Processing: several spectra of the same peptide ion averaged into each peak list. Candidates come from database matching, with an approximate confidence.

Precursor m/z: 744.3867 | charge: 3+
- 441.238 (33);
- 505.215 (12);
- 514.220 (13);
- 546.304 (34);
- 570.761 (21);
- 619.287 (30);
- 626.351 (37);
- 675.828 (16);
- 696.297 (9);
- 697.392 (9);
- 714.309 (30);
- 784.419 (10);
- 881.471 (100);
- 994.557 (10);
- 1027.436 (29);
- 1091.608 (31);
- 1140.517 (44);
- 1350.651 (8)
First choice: DFHGGSIPSELPLPSAPGVTPR
Chance of being right: 0.90
PTMs: none; Intensity explained: 100%; Backbone bonds with an ion: 8 of 21
Annotation:
- y6, 626.351
- y7, 697.392
- y8, 784.419
- y9, 881.471
- y9 2+, 441.238
- y10, 994.557
- y11, 1091.608
- y11 2+, 546.304
- b7, 714.309
- b10, 1027.436
- b10 2+, 514.220
- b11, 1140.517
- b11 2+, 570.761
- b12 2+, 619.287
- b13, 1350.651
- b13 2+, 675.828
- b7-H2O, 696.297
- b10-H2O 2+, 505.215

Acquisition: Sample: Zea mays. Note that fragmentation was by CID.